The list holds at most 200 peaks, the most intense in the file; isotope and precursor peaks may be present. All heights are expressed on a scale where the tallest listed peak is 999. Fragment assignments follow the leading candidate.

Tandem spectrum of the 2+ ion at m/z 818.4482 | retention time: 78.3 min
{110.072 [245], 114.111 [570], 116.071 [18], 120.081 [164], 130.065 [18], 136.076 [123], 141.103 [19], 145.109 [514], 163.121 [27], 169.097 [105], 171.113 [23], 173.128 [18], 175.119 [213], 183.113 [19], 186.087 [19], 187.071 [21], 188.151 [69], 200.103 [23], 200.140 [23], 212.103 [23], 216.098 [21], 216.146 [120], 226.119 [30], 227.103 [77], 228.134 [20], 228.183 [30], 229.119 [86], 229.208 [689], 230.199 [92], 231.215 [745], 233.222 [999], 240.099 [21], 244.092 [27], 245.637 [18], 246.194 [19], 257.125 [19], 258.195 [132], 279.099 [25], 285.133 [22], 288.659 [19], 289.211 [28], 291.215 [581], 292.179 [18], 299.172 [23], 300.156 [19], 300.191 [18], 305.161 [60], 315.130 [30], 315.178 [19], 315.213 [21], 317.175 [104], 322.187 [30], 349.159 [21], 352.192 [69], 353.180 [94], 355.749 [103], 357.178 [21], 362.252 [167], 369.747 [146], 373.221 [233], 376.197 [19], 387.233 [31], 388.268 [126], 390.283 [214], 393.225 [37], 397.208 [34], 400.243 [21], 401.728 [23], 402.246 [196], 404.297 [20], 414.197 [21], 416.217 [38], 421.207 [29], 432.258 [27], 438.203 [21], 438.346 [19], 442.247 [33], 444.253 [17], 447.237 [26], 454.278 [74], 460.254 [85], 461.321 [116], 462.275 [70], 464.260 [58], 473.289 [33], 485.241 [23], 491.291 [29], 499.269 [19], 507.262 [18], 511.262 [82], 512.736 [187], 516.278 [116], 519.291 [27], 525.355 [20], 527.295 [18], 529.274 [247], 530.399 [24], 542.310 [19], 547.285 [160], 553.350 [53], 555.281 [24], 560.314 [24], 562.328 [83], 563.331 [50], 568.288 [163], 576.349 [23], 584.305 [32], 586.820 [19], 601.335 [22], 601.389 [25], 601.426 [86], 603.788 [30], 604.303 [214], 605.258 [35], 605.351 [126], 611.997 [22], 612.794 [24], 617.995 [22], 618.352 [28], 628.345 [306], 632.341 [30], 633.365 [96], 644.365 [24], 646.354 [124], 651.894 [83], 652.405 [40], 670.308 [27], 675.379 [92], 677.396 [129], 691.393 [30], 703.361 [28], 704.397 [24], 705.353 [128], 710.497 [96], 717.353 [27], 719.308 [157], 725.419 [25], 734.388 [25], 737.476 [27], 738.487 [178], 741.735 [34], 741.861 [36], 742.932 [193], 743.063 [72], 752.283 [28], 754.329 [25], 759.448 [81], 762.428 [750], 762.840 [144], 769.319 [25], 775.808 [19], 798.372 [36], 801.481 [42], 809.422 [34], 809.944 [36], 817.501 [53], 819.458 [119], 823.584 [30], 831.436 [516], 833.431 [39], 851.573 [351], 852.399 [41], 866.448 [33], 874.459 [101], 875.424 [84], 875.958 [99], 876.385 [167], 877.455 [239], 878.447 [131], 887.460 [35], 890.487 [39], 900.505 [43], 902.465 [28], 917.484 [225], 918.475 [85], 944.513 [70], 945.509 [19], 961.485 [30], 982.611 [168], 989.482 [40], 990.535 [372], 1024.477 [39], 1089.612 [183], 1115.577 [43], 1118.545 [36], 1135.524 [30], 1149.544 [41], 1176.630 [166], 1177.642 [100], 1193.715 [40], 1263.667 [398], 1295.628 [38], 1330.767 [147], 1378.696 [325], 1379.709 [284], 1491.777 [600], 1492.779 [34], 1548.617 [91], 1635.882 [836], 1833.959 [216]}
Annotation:
ion	m/z
y1 +R	175.119
y2 +F	322.187
y3 +A	393.225
y4 +A	464.260
y6 +QV	691.393
y7 +A	762.428
y8 +D	877.455
y9 +I	990.535
y10 +V	1089.612
y11 +S	1176.630
y12 +S	1263.667
y12^2	632.341
y13 +D	1378.696
b1 +(+144.10)-I	258.195
b2 +D	373.221
b3 +S	460.254
b4 +S	547.285
b5 +V	646.354
b6 +I	759.448
b7 +D	874.459
y2-17	305.161
y3-17	376.197
y4-17	447.237
b3-18	442.247
b4-18	529.274
b5-18	628.345
a1	230.199
a3	432.258
a4	519.291
p-17^2	809.944
p	1635.882
AQV internal	299.172
IDA internal	300.156
SVI internal	300.191
DAQ internal	315.130
DAQV internal	414.197
immonium F	120.081
whole tag	145.109
reporter	114.111
y11 iso1	1177.642
y13 iso1	1379.709
What it could be: {"(+144.10)-IDSSVIDAQVAAFR": "99%"}
Chemical formula: C69[13C]3H118N19[15N]O23
Calculated mass: 1634.8750 Da
Matched intensity: 35%
Source protein: peptidylprolyl isomerase (cbf2, A0A1D3HIX3)
Residues: 31-44
Measured neutral mass: 1634.882 Da

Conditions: Source species: Neisseria gonorrhoeae. Sample conditions: material: cells; medium: GC agar; time: 20 h growth; extract: whole-cell lysate, tryptic peptides; itraq channels: reference strain ATCC 49226 (114) and three cephalosporin-resistant clinical isolates (115, 116, 117). Digestion of the proteins employed trypsin. Instrument used: Q Exactive.